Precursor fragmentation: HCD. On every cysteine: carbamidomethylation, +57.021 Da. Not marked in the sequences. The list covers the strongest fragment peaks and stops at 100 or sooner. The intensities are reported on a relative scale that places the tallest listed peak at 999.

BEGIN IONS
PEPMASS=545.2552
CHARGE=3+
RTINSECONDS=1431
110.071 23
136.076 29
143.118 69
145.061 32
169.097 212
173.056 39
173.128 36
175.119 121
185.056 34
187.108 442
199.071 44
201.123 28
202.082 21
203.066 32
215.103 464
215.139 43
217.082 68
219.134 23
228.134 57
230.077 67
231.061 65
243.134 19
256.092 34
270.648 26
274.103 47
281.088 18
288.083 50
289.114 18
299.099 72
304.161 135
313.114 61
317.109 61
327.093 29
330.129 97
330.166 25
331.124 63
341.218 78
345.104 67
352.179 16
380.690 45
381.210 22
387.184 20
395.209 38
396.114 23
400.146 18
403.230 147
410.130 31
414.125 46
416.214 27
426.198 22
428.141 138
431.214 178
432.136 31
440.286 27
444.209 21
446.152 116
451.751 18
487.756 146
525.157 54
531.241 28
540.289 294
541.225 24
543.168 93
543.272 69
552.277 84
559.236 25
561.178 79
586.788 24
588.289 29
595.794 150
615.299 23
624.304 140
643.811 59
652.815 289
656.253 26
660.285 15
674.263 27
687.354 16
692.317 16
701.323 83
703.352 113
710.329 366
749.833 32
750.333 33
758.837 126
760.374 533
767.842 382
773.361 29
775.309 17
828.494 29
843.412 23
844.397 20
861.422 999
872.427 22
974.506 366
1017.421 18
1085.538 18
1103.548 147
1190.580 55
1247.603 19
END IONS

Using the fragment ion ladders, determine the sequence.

A precursor at m/z 545.2552 with charge 3+ means a neutral mass of 1632.744 Da.

The y-ion series, read from the C-terminus, with a start of 19.018 (water plus a proton):
y1 175.119: +156.101 = R
y2 304.161: +129.042 = E
y3 403.230: +99.069 = V
y4 540.289: +137.059 = H
y5 703.352: +163.063 = Y
y6 760.374: +57.022 = G
y7 861.422: +101.048 = T
y8 974.506: +113.084 = L/I
y9 1103.548: +129.042 = E
y10 1190.580: +87.032 = S
y11 1247.603: +57.023 = G
Between the last y ion and the whole peptide (MH+): 386.15 = an open gap

b fragments, read from the N-terminus, starting with one proton (1.007):
b2 215.103: +214.096 = a gap that could be D + V
b3 330.129: +115.026 = D

Between the cleavages of b 330.129 and y 1247.603, by the precursor mass: 57.03 = G

Together the steps give [214.096]DGGSELTGYHVER, with each open stretch written as its mass. L stands for leucine or isoleucine, which have the same mass.

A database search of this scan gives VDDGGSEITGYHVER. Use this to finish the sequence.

214.096: VD, 214.095 by calculation
Its calculated mass is 1632.738 Da, and the precursor gives 1632.744.

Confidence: very strong
Peak assignments: y1 175.119; y2 304.161; y3 403.230; y4 540.289; y4^2 270.648; y5 703.352; y5^2 352.179; y6 760.374; y6^2 380.690; y7 861.422; y7^2 431.214; y8 974.506; y8^2 487.756; y9 1103.548; y9^2 552.277; y10 1190.580; y10^2 595.794; y11 1247.603; y11^2 624.304; y12^2 652.815; y13^2 710.329; y14^2 767.842; b2 215.103; b3 330.129; y7-H2O 843.412; y7-NH3 844.397; y9-H2O 1085.538; y9-H2O^2 543.272; y10-H2O^2 586.788; y11-H2O^2 615.299; y12-H2O^2 643.811; y13-H2O^2 701.323; y14-H2O^2 758.837; a2 187.108; internal GS 145.061; internal DG 173.056; internal SE-H2O 199.071; internal GGS 202.082; internal DD-CO 203.066; internal IT 215.139; internal SE 217.082; internal DGG 230.077; internal DD 231.061; internal EI 243.134; internal GSE-H2O 256.092; internal GSE 274.103; internal DDG 288.083; internal DGGS 317.109; internal SEI 330.166; internal GGSE 331.124; internal DDGG 345.104; internal GSEI 387.184; H immonium 110.071; Y immonium 136.076